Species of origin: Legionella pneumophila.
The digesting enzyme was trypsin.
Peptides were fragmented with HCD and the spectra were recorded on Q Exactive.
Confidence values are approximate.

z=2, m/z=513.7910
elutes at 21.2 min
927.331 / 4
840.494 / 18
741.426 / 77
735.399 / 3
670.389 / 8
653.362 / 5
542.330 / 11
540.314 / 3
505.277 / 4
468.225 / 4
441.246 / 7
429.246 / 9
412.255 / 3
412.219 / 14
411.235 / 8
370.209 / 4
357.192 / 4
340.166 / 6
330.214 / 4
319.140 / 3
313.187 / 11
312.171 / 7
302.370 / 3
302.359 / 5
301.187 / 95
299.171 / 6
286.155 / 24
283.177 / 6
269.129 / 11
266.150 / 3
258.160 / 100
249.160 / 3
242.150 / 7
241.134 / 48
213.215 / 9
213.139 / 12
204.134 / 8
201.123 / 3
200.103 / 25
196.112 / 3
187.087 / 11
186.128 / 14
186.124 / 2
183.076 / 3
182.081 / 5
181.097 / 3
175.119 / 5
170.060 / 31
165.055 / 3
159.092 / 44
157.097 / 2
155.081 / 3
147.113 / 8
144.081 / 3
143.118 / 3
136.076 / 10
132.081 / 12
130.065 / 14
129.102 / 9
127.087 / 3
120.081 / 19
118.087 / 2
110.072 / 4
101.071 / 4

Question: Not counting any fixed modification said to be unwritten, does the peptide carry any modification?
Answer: Nope.

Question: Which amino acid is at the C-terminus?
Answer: The residue is lysine (K).

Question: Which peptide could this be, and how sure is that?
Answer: WVAQIQPGK, probability 99%

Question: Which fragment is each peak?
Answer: 147.113 y1 +K, 204.134 y2 +G, 301.187 y3 +P, 429.246 y4 +Q, 542.330 y5 +I, 670.389 y6 +Q, 741.426 y7 +A, 840.494 y8 +V, 286.155 b2 +WV, 357.192 b3 +A, 129.102 y1-H2O, 186.124 y2-H2O, 283.177 y3-H2O, 411.235 y4-H2O, 412.219 y4-NH3, 653.362 y6-NH3, 468.225 b4-NH3, 258.160 a2, 505.277 prec-NH3^2, 127.087 internal PG-CO, 155.081 internal PG, 200.103 internal AQ, 242.150 internal QI, 299.171 internal VAQ, 313.187 internal AQI, 370.209 internal QIQ, 412.255 internal VAQI, 441.246 internal AQIQ, 101.071 imm(Q), 159.092 imm(W)

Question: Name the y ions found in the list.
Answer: y1, y2, y3, y4, y5, y6, y7 and y8.

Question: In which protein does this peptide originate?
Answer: Large ribosomal subunit protein uL16 (rplP, Q5ZYN6), residues 93 to 101.